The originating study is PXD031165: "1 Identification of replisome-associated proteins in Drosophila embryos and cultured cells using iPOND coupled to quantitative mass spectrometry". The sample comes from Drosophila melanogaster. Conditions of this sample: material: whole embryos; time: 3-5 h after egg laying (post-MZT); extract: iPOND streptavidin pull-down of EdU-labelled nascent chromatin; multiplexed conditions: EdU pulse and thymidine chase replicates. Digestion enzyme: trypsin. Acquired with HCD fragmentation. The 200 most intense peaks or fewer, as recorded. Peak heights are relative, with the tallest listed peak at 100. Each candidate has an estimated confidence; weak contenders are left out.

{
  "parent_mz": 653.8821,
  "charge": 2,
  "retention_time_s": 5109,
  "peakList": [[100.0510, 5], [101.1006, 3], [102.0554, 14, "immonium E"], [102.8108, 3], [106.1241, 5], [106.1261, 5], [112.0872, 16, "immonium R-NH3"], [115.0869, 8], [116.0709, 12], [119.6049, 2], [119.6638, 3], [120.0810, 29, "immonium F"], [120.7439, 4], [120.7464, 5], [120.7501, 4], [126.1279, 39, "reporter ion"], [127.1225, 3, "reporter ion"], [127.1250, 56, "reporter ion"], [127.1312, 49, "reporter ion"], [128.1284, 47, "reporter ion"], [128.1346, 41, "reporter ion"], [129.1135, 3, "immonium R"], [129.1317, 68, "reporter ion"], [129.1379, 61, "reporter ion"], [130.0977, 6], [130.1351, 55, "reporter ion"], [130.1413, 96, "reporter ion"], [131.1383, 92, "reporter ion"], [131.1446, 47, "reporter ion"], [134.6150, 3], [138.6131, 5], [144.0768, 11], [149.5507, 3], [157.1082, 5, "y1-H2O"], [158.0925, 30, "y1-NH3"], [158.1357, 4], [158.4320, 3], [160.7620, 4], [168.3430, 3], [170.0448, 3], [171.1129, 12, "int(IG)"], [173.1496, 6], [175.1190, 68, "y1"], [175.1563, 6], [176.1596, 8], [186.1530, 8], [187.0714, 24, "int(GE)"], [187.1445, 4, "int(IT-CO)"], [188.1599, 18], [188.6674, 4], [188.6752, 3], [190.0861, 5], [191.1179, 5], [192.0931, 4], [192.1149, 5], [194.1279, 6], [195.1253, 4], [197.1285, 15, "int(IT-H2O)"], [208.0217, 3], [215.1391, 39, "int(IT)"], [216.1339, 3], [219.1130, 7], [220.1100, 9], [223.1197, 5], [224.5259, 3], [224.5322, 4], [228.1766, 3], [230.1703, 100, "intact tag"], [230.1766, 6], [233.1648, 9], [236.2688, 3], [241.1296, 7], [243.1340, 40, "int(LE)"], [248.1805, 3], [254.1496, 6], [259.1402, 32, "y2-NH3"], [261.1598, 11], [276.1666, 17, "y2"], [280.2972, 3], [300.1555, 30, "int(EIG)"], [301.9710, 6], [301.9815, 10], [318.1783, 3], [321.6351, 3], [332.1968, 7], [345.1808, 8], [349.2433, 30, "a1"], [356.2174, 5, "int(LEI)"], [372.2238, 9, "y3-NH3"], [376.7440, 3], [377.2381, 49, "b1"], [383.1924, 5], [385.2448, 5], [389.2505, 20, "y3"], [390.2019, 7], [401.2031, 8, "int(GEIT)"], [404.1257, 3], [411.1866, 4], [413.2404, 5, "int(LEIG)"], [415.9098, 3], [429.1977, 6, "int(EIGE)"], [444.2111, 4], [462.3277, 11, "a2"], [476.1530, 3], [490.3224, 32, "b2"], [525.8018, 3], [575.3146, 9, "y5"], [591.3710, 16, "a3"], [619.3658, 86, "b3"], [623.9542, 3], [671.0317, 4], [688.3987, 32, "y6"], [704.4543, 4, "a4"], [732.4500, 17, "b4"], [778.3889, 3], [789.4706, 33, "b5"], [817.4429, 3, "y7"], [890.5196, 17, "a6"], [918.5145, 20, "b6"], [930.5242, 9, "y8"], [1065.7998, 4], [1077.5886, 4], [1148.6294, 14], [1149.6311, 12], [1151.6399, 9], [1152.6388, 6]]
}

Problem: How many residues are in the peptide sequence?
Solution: 9 residues long.

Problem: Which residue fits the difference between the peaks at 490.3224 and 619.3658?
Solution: Spacing 129.0434 -> glutamate (E), residue mass 129.0426.

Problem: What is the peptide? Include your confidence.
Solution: (+229.16)-FLEIGEITR (prob. 0.99)

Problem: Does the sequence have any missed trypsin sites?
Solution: None.

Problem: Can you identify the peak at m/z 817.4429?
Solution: m/z 817.4429 corresponds to y7, i.e. the last 7 residues (EIGEITR), charge 1+.